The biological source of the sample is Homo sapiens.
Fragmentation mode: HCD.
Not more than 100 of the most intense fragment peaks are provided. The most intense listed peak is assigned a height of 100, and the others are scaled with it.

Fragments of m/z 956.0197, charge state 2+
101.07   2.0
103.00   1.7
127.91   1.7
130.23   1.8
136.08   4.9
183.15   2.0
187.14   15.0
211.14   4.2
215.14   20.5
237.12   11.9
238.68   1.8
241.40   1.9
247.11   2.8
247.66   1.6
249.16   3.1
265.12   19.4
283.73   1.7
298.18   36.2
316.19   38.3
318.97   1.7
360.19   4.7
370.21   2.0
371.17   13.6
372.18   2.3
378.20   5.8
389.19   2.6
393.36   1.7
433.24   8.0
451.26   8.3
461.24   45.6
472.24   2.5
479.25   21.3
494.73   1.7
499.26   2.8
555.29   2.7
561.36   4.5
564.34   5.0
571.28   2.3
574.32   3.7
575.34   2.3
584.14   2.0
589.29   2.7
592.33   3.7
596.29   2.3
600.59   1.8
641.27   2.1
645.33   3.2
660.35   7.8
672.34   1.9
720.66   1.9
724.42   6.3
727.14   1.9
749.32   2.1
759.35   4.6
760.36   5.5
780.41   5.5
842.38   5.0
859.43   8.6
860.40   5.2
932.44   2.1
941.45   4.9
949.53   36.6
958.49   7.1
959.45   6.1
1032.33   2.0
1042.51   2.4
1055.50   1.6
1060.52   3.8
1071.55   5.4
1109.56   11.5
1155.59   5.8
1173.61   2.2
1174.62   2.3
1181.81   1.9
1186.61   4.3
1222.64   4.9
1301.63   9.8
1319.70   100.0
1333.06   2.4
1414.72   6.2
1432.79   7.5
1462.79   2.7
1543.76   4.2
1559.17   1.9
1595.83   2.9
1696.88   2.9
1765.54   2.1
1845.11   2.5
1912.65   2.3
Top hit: TITYIPLC(cam)PGAYTVTIK (secure)
Calculated mass: 1910.0223 Da; Mass error: +1.3 ppm; Matched intensity: 71%; Bond coverage: 9 of 16; From protein: Filamin-A (FLNA, P21333); Taxon: Homo sapiens; Order not fixed by the main ion series: T1-I2, P9-A11, T13-K17
Peaks accounted for: imm Y at 136.08, internal IP-CO at 183.15, a2 at 187.14, internal IP at 211.14, b2 at 215.14, internal TY-CO at 237.12, internal TY-H2O at 247.11, internal TY at 265.12, b3-H2O at 298.18, b3 at 316.19, internal ITY-H2O at 360.19, internal PLC(cam) at 371.17, internal ITY at 378.20, a4 at 451.26, b4-H2O at 461.24, b4 at 479.25, y10²⁺ at 555.29, y5 at 561.36, a5 at 564.34, b5-H2O at 574.32, b5 at 592.33, internal PLC(cam)PGA at 596.29, y12²⁺ at 660.35, y6 at 724.42, y9 at 949.53, y10 at 1109.56, y11 at 1222.64, y12 at 1319.70, y13 at 1432.79, y14 at 1595.83, y15 at 1696.88